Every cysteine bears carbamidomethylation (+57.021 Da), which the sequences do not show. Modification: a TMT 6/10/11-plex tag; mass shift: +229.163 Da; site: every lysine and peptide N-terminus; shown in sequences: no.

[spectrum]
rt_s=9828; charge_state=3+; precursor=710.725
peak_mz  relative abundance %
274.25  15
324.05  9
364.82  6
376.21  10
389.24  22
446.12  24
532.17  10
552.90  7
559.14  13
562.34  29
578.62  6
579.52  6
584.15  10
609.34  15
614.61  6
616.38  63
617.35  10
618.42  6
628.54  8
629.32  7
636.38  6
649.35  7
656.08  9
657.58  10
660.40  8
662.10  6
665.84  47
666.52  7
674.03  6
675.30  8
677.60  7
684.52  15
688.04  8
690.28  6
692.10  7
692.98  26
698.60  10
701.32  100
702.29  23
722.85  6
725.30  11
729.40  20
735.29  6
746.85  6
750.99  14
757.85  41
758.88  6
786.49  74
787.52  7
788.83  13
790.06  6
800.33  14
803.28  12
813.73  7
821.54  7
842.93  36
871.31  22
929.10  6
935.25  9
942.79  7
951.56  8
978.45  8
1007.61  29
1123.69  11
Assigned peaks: y2 274.25; y3 389.24; y4 446.12; y5 559.14; y6 616.38; y7 729.40; y11 1123.69; y11++ 562.34; b4 532.17; b7 821.54; b8 1007.61; b9++ 552.90; b10++ 609.34; b11++ 665.84; b12++ 701.32; b13++ 757.85; b14++ 786.49; b15++ 842.93; b16++ 871.31; b17++ 929.10; b18++ 978.45; b7-H2O 803.28; y8 or y15++ 800.33; y6 M+1 617.35
Sequence: GASSMASWPLLALGLGDVR
Confidence: near certain, 99%
PTMs: only the fixed ones | Cleavages seen: 13 of 18 | Taxon: Paratrimastix pyriformis | Observed mass: 2129.153 Da

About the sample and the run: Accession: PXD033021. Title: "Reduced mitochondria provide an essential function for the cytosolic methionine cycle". The sample under study is from Paratrimastix pyriformis. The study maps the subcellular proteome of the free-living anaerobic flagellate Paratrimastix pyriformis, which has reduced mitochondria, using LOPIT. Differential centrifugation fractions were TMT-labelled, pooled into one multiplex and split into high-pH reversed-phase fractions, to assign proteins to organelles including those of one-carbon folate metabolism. The proteins had been digested by trypsin. Measured on Orbitrap Fusion (CID). The fragment scans are low resolution (about ±0.5 m/z).